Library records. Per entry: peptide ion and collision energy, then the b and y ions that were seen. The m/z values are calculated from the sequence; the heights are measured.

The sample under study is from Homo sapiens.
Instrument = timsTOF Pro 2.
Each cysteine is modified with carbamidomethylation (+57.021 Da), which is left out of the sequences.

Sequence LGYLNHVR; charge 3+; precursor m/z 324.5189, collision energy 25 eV
638.373(100)(y5)  525.289(45)(y4)  429.733(28)(y7²⁺)
411.246(21)(y3)  401.222(35)(y6²⁺)  274.187(39)(y2)

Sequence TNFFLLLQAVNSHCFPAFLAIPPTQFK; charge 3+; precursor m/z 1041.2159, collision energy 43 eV
1329.757(14)(y12)  1251.654(21)(b22²⁺)  1250.164(60)(y22²⁺)
1203.127(39)(b21²⁺)  1193.622(50)(y21²⁺)  1161.667(37)(y10)
1146.585(45)(b20²⁺)  1111.067(51)(b19²⁺)  1073.051(44)(y19²⁺)
1048.583(31)(b9)  1014.598(16)(y9)  987.998(81)(y17²⁺)
980.991(49)(b17²⁺)  977.545(47)(b8)  930.977(59)(y16²⁺)
901.514(38)(y8)  896.946(50)(b15²⁺)  849.487(37)(b7)
830.477(26)(y7)  736.403(69)(b6)  717.393(100)(y6)
623.319(24)(b5)  620.340(20)(y5)  451.261(62)(y8²⁺)
363.166(19)(b3)

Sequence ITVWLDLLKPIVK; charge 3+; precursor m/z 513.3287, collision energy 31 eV
1323.840(28)(y11)  1224.771(51)(y10)  1038.692(68)(y9)
925.608(73)(y8)  841.482(21)(b7)  810.581(52)(y7)
728.398(18)(b6)  712.947(59)(y12²⁺)  697.497(100)(y6)
662.424(37)(y11²⁺)  613.371(88)(b5)  612.889(67)(y10²⁺)
584.413(49)(y5)  463.308(33)(y8²⁺)  456.318(66)(y4)
246.181(46)(y2)  215.139(59)(b2)

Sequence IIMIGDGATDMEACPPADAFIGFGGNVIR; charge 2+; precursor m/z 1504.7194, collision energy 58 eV
1690.837(32)(y16)  1672.738(9)(b16)  1433.754(9)(y14)
1118.522(47)(b11)  987.482(90)(b10)  932.531(85)(y9)
819.447(100)(y8)  615.357(86)(y6)  387.271(65)(y3)

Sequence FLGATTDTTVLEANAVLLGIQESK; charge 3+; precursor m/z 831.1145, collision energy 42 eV
1583.900(3)(y15)  1484.832(14)(y14)  1434.711(36)(b14)
1320.668(18)(b13)  1242.705(17)(y12)  1120.589(11)(b11)
1116.092(3)(y22²⁺)  1057.625(29)(y10)  1052.063(30)(y20²⁺)
1007.504(43)(b10)  1001.539(23)(y19²⁺)  986.588(24)(y9)
908.436(22)(b9)  887.520(46)(y8)  774.436(44)(y7)
706.341(22)(b7)  661.352(100)(y6)  604.330(39)(y5)
591.314(28)(b6)  491.246(16)(y4)  490.266(47)(b5)
363.187(11)(y3)  331.179(10)(y6²⁺)  318.181(22)(b3)

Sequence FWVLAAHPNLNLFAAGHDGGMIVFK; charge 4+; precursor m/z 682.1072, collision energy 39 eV
1576.794(15)(y15)  1462.751(8)(y14)  1376.747(21)(b12)
1349.667(12)(y13)  1263.663(22)(b11)  1202.599(25)(y12)
1147.099(18)(y22²⁺)  1131.562(37)(y11)  1110.544(19)(b21²⁺)
1090.557(13)(y21²⁺)  1060.524(23)(y10)  1055.039(16)(y20²⁺)
1045.024(22)(b20²⁺)  1036.536(15)(b9)  1019.520(24)(y19²⁺)
1003.503(23)(y9)  950.991(87)(y18²⁺)  930.489(22)(b17²⁺)
902.464(8)(y17²⁺)  866.444(32)(y8)  845.443(21)(y16²⁺)
833.449(25)(b15²⁺)  825.441(23)(b7)  751.417(8)(y7)
694.396(14)(y6)  688.382(3)(b6)  675.337(25)(y13²⁺)
601.803(24)(y12²⁺)  566.284(17)(y11²⁺)  546.307(19)(b4)
530.766(16)(y10²⁺)  506.334(11)(y4)  502.255(61)(y9²⁺)
433.223(12)(b3)  393.250(30)(y3)  334.155(100)(b2)
294.181(65)(y2)

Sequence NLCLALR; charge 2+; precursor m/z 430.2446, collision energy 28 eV
745.439(33)(y6)  685.370(21)(b6)  632.355(100)(y5)
472.324(42)(y4)  388.165(16)(b3)  359.240(23)(y3)

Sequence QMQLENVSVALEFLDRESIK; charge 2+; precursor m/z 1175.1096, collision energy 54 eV
1506.816(40)(y13)  1419.784(9)(y12)  1136.595(45)(y9)
1100.541(61)(b10)  1029.503(100)(b9)  747.400(50)(y6)
744.334(27)(b6)  630.292(73)(b5)

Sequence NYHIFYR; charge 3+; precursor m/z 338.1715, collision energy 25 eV
735.394(28)(y5)  598.335(47)(y4)  485.251(50)(y3)
415.172(20)(b3)  368.200(32)(y5²⁺)  338.182(76)(y2)
338.166(100)(b5²⁺)

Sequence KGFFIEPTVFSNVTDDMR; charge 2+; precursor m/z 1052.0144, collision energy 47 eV
1381.642(55)(y12)  1084.473(36)(y9)  1019.556(46)(b9)
937.404(45)(y8)  920.488(36)(b8)  850.372(56)(y7)
722.387(62)(b6)  637.261(72)(y5)  593.345(100)(b5)
480.261(70)(b4)